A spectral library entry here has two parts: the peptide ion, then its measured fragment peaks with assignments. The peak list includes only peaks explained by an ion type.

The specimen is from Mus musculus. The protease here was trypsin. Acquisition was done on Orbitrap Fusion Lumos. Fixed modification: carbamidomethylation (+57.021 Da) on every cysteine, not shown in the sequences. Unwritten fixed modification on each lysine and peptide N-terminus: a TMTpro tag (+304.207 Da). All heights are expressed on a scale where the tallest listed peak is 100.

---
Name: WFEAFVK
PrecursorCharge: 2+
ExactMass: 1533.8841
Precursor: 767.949
productMz: [451.3188, 305.2136, 491.2926, 838.4396, 985.5085, 120.0802, 463.2977, 550.3868, 638.3608, 697.4549, 159.0910, 1084.5769, 957.5139, 1044.5984, 739.4067, 897.5353, 610.3636, 810.4458]
intensity: [100, 66, 51, 39, 35, 33, 27, 22, 21, 21, 14, 14, 13, 13, 11, 9, 8, 8]
ann: ["y1", "cleaved tag", "b1", "b4", "b5", "Imm-F", "a1", "y2", "b2", "y3", "Imm-W", "b6", "a5", "y6", "a3", "y5", "a2", "a4"]
Conf.: almost certain

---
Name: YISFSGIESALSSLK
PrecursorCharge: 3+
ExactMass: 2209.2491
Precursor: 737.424
productMz: [451.3190, 959.5133, 941.5032, 120.0803, 564.4030, 305.2137, 581.3608, 668.3927, 1072.5970, 651.4348, 902.4924, 884.4819, 815.4602, 468.2766, 797.4496, 650.3835, 136.0753, 851.5509, 1270.6595, 201.1226, 243.1331, 1201.6367]
intensity: [100, 97, 38, 33, 31, 28, 24, 23, 23, 22, 20, 19, 17, 14, 14, 13, 11, 11, 7, 6, 5, 5]
ann: ["y1", "b6", "b6-H2O", "Imm-F", "y2", "cleaved tag", "b2", "b3", "b7", "y3", "b5", "b5-H2O", "b4", "b1", "b4-H2O", "b3-H2O", "Imm-Y", "y5", "b9-H2O", "IS internal", "IE internal", "b8"]
Conf.: almost certain

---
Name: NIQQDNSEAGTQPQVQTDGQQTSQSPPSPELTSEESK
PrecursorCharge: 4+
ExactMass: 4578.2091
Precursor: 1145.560
productMz: [1604.8297, 660.3984, 1323.6948, 538.3507, 1233.5989, 984.5128, 883.4648, 419.2560, 903.4833, 788.4565, 532.3408, 667.3928, 1304.6379, 226.1178, 282.1439, 451.3192, 227.1021, 1017.5238, 796.4357, 212.1018, 1462.7080, 1507.7708, 1104.5591, 1097.5968, 1590.7513, 185.0914, 1361.6509, 325.1863, 305.2143, 230.1128]
intensity: [100, 38, 27, 24, 23, 20, 19, 18, 16, 16, 15, 14, 13, 12, 11, 10, 10, 10, 8, 7, 7, 7, 6, 6, 6, 6, 6, 6, 5, 4]
ann: ["y12", "b3", "y9", "y2", "b8", "y6", "y5", "b1", "b5", "b4", "b2", "y3", "b9", "QP internal", "SPP internal", "y1", "PE internal", "b6", "y4", "TQ-H2O internal", "b11", "y11", "b7", "y7", "b12", "SP internal", "b10", "PQV internal", "cleaved tag", "TQ internal"]
Conf.: almost certain